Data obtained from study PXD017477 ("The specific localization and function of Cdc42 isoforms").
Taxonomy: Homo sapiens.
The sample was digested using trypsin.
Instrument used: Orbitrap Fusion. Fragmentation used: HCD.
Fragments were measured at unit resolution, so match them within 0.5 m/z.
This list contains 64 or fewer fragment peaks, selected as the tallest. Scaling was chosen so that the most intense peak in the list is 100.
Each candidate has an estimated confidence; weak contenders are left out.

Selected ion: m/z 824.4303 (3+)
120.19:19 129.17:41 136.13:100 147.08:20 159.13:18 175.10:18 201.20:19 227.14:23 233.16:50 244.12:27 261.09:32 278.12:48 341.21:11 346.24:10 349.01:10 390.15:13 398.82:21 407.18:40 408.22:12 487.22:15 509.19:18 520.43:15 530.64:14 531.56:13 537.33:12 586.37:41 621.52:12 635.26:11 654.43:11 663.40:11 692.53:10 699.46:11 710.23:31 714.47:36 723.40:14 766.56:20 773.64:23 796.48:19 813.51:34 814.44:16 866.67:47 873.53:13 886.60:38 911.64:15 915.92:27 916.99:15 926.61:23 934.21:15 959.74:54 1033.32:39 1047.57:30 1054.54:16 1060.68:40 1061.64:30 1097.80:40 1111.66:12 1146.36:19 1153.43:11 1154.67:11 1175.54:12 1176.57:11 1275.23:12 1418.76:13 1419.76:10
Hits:
* YNEFSVSLLNEDPKSLDIFIK - 99%
Elemental formula: C114H175N25O36 | Share of listed intensity explained: 49% | Bonds covered: 11 of 20 | Precursor neutral mass: 2470.269 Da
Fragment annotation: y(1) (147.08), y(4) (520.43), y(5) (635.26), y(9) (1060.68), y(10) (1175.54), y(12) (1418.76), y(12)++ (710.23), y(13)++ (766.56), y(15)++ (866.67), y(16)++ (915.92), y(17)++ (959.74), y(19)++ (1097.80), b(2) (278.12), y(1)-H2O (129.17), b(6)-NH3 (723.40), b(2)-NH3 or y(4)++ (261.09), b(3)-NH3 or y(3)-NH3 (390.15), y(3) or b(3) (407.18), y(18)++ or b(18)++ (1033.32), imm F (120.19), imm Y (136.13), y(9) M+1 (1061.64), y(10) M+1 (1176.57), y(12) M+1 (1419.76)